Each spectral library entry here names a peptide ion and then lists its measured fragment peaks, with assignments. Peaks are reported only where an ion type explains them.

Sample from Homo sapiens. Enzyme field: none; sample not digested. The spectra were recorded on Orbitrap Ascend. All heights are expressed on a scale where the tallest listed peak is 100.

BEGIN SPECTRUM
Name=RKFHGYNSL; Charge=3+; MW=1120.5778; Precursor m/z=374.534
        m/z  Relative %       label
-----------------------------------
   120.0809         100  immonium F
   136.0758          44  immonium Y
   903.4581          33         b7+
   990.4885          19         b8+
   132.1019          14         y1+
   110.0713          13  immonium H
   395.2111          12        b6++
   285.1691          10        b4++
   313.6792          10        b5++
END SPECTRUM
P(correct): 99%

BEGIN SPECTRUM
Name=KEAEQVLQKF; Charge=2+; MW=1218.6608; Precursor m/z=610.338
        m/z  Relative %       label
-----------------------------------
  1219.6678         100  precursor+
   926.4982          14         b8+
   798.4339           9         b7+
   294.1816           8         y2+
   240.1344           7     b2-H2O+
  1091.5684           7         y9+
   685.3532           6         b6+
   601.8256           5 precursor-NH3++
   962.5297           5         y8+
   120.0807           4  immonium F
   166.0865           3         y1+
   535.3230           2         y4+
   909.4646           2     b8-NH3+
   586.2814           2         b5+
   405.2131           2     y3-NH3+
   519.2795           2    b9-NH3++
   781.4149           2     b7-NH3+
END SPECTRUM
P(correct): 99%

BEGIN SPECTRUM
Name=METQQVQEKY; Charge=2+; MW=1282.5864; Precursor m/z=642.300
        m/z  Relative %       label
-----------------------------------
  1023.5123         100         y8+
   261.0912          41         b2+
   310.1775          39         y2+
   233.0959          36         a2+
   905.4355          33     y7-NH3+
   362.1371          33         b3+
   136.0759          31  immonium Y
   794.4066          30         y6+
   567.2724          28         y4+
   550.2568          25     y4-NH3+
   182.0822          23         y1+
END SPECTRUM
P(correct): 99%